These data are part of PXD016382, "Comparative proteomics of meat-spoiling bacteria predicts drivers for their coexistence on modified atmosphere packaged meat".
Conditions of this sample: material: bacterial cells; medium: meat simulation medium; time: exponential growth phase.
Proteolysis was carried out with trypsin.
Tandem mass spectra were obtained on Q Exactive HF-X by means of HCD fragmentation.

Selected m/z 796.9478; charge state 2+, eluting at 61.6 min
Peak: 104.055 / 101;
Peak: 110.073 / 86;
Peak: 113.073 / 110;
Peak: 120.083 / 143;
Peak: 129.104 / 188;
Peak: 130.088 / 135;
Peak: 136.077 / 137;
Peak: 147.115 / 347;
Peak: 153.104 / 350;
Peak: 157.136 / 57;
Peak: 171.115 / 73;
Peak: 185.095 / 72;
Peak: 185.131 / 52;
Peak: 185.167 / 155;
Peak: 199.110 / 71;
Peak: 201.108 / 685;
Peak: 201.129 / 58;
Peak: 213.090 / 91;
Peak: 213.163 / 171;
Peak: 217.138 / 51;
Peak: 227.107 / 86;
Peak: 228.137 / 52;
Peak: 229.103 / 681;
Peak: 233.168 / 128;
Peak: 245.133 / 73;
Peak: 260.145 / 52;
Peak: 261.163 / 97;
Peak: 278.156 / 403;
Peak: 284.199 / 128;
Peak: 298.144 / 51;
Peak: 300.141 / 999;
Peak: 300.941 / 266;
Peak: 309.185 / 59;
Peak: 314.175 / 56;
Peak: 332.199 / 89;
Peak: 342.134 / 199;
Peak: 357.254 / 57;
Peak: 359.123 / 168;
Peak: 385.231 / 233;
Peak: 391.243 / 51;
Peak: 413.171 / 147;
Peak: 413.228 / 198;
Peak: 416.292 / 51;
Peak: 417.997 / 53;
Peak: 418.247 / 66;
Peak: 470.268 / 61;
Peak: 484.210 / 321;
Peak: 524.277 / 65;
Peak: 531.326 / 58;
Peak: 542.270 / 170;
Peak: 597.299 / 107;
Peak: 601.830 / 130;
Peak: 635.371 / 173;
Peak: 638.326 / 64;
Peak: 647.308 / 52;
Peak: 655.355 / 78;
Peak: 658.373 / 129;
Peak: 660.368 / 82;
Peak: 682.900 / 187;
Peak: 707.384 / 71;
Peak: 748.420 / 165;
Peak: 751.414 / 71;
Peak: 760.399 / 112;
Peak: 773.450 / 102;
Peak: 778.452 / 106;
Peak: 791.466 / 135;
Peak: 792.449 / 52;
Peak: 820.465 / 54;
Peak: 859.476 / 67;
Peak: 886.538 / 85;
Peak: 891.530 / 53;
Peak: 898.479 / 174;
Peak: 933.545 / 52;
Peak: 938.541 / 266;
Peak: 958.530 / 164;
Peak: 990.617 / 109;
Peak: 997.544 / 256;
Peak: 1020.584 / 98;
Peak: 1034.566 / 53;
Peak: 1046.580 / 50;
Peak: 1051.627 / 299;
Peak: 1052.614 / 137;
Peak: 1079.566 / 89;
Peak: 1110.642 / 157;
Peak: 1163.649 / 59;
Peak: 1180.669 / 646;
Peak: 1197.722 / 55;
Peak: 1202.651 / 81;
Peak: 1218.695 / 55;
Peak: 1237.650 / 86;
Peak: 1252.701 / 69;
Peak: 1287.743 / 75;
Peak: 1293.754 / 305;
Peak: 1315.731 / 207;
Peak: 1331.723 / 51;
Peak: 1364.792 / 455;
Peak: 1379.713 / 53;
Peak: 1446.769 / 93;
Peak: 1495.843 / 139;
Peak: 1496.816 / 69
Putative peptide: PMAIELFRPFIMK, 99%
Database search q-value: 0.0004 | Measured neutral mass: 1591.881 Da | Order not fixed by the main ion series: P9-F10
Marked peaks: 300.141 b3; 201.108 a2; 229.103 b2; 1180.669 y9; 1364.792 y11; 278.156 y2; 147.115 y1; 1293.754 y10; 1051.627 y8; 938.541 y7; 385.231 a4; 1315.731 b11; 413.228 b4; 129.104 y1-H2O; 682.900 y11++; 635.371 y5; 542.270 b5; 748.420 y12++; 958.530 b8; 120.083 imm F; 1495.843 y12; 130.088 y1-NH3; 791.466 y6; 601.830 b10++; 658.373 b11++; 233.168 internal-LF-CO; 104.055 imm M; 261.163 internal-LF; 1446.769 b12; 1202.651 b10; 655.355 b6; 1287.743 a11; 245.133 internal-PF; 1163.649 y9-NH3; 157.136 internal-AI-CO; 314.175 internal-AIE; 185.131 internal-AI; 260.145 y2-H2O; 391.243 y3; 217.138 internal-PF-CO